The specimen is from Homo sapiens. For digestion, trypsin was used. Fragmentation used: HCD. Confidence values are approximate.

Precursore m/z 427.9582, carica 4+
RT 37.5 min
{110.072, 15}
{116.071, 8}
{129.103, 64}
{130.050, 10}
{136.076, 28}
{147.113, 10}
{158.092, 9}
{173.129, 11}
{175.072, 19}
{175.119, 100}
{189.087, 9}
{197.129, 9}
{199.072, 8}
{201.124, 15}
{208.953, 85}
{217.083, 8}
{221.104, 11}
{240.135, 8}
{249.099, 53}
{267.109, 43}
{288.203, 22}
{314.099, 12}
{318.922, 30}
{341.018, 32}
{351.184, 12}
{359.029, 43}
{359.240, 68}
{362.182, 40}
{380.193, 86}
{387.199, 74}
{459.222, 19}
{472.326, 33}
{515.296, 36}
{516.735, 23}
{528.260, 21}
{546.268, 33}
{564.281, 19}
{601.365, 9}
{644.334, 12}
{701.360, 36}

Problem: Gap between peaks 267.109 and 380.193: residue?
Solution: gap=113.084; residue=leucine or isoleucine (L/I); residue mass=113.084

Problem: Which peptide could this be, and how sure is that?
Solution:
* EHLPSIDSEGEKPDR, 99%

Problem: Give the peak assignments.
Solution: 110.072 -> imm H; 158.092 -> y1-NH3; 173.129 -> int SI-CO; 175.119 -> y1; 189.087 -> int SE-CO; 199.072 -> int SE-H2O; 201.124 -> int SI; 217.083 -> int SE; 249.099 -> b2-H2O; 267.109 -> b2; 351.184 -> y6^2+; 362.182 -> b3-H2O; 380.193 -> b3; 387.199 -> y3; 459.222 -> y8^2+; 515.296 -> y4; 516.735 -> y9^2+; 546.268 -> b5-H2O; 564.281 -> b5; 644.334 -> y5; 701.360 -> y6